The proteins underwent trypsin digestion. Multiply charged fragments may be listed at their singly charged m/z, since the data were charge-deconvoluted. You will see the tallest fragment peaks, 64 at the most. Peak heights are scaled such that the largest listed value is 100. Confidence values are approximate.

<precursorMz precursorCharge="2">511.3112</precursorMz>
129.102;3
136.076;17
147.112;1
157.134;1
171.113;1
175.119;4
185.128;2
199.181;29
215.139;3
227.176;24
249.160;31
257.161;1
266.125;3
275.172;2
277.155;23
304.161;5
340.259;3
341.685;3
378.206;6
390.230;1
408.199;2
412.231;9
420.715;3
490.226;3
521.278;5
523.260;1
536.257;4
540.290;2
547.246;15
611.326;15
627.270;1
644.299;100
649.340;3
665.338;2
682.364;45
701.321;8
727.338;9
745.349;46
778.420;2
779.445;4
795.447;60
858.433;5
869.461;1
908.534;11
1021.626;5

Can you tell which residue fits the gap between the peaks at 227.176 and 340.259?
Peak-to-peak difference 113.083; matches leucine or isoleucine (L/I), residue mass 113.084.

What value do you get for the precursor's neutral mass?
A neutral mass of 1020.608 Da follows from (m/z − 1.00728) × 2.

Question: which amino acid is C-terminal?
Lysine (K).

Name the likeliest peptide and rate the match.
LLIAAQHQK
Match confidence: near certain

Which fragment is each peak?
mz,ion
147.112,y1 +K
275.172,y2 +Q
412.231,y3 +H
540.290,y4 +Q
611.326,y5 +A
682.364,y6 +A
341.685,y6++
795.447,y7 +I
908.534,y8 +L
227.176,b2 +LL
340.259,b3 +I
129.102,y1-H2O
257.161,y2-H2O
523.260,y4-NH3
665.338,y6-NH3
778.420,y7-NH3
199.181,a2
157.134,internal IA-CO
185.128,internal IA
266.125,internal QH
408.199,internal AAQH

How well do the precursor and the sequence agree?
m/z (calc) = 511.3113; error = -0.2 ppm.

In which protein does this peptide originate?
Erlin-2 (LOC118271653, A0A2H1WGN6, Spodoptera frugiperda), residues 193 to 201 (other genes whose proteins hold it: 1).